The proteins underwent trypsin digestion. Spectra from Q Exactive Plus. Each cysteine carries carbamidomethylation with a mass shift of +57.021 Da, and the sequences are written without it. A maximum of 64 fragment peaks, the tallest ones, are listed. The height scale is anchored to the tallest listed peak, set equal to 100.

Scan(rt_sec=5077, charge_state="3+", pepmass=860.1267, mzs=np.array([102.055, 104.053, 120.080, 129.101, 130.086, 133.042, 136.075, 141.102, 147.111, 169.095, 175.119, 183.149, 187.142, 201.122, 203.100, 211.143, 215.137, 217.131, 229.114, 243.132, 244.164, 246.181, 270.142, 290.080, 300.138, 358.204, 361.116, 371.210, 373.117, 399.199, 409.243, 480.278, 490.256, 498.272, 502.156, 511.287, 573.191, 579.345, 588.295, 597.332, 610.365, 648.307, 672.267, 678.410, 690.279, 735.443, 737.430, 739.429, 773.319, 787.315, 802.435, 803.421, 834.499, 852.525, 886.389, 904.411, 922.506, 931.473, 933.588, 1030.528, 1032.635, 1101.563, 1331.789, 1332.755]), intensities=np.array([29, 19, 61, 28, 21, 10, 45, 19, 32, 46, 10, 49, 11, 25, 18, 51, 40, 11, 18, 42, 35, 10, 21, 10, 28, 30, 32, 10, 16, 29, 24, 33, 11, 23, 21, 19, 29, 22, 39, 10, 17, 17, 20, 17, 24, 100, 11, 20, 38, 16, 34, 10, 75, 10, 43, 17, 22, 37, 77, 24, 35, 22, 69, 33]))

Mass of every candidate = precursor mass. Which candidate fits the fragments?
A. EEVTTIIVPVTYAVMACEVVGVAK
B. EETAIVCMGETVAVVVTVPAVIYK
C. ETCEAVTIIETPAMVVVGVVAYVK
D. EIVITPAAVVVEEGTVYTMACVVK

C; ETCEAVTIIETPAMVVVGVVAYVK. b and y ions matched: 1 for A, 1 for B, 13 for C and 3 for D.

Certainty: confident, 99%
Identified fragments:
* 102.055 = a1
* 104.053 = Imm-M
* 129.101 = y1-H2O
* 130.086 = y1-NH3
* 133.042 = Imm-C(cam)
* 136.075 = Imm-Y
* 141.102 = int(PA-CO)
* 147.111 = y1
* 169.095 = int(PA)
* 187.142 = int(TI-CO)
* 201.122 = int(VT)
* 203.100 = a2
* 215.137 = int(TI)
* 243.132 = int(IE)
* 246.181 = y2
* 270.142 = int(TPA)
* 290.080 = int(CE)
* 300.138 = int(PAM)
* 361.116 = int(CEA)
* 373.117 = b3-H2O
* 409.243 = y3
* 480.278 = y4
* 498.272 = int(PAMVV)
* 502.156 = b4-H2O
* 573.191 = b5-H2O
* 579.345 = y5
* 672.267 = b6-H2O
* 678.410 = y6
* 690.279 = b6
* 735.443 = y7
* 773.319 = b7-H2O
* 834.499 = y8
* 886.389 = b8-H2O
* 904.411 = b8
* 933.588 = y9
* 1032.635 = y10
* 1331.789 = y13